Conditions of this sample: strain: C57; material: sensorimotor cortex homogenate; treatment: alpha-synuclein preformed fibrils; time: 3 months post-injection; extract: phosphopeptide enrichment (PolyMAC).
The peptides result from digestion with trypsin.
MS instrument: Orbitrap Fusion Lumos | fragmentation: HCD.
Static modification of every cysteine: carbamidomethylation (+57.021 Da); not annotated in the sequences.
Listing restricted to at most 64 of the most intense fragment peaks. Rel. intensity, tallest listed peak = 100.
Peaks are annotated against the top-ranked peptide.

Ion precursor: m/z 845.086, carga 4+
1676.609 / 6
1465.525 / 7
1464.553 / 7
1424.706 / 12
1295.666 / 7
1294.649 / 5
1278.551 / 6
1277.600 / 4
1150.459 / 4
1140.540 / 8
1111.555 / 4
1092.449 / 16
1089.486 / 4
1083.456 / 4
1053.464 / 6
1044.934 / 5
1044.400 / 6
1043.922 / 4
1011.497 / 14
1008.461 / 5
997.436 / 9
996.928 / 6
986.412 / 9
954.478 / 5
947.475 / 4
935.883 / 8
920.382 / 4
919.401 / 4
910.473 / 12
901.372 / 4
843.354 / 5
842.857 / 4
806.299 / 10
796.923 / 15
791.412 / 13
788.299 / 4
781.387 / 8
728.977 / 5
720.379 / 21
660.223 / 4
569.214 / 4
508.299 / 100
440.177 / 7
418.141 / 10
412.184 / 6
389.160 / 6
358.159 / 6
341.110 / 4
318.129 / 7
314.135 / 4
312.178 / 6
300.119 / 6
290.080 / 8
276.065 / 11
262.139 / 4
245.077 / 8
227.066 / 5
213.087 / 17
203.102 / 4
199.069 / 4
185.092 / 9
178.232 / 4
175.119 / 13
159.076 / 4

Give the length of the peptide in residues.
29 residues in total.

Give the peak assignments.
175.119,y1 +R
312.178,y2 +H
508.299,y4 +PV
720.379,y6 +PD
791.412,y7 +A
954.478,y8 +Y
1011.497,y9 +G
1140.540,y10 +E
1277.600,y11 +H
842.857,y14 2+ +CSC
935.883,y16 2+ +GE
986.412,y17 2+ +T
1043.922,y18 2+ +D
1092.449,y19 2+ +P
203.102,b2 +TT
318.129,b3 +D
806.299,b7
185.092,b2-H2O
300.119,b3-H2O
660.223,b6-H2O
901.372,b8-H2O
1676.609,b15-NH3
159.076,int(TG)
213.087,int(DP)
276.065,int(CD)
290.080,int(CE)
314.135,int(PDT)
418.141,int(CEQ)
843.354,y14 2+ iso1

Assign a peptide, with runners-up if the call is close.
TTDACEQLCDPDTGECSCHEGYAPDPVHR
Confidence in the match: 99%

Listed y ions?
y1, y2, y4, y6, y7, y8, y9, y10, y11, y14, y16, y17, y18 and y19.

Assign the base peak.
Identity of m/z 508.299: y4 - the last 4 residues (PVHR), charge 1+.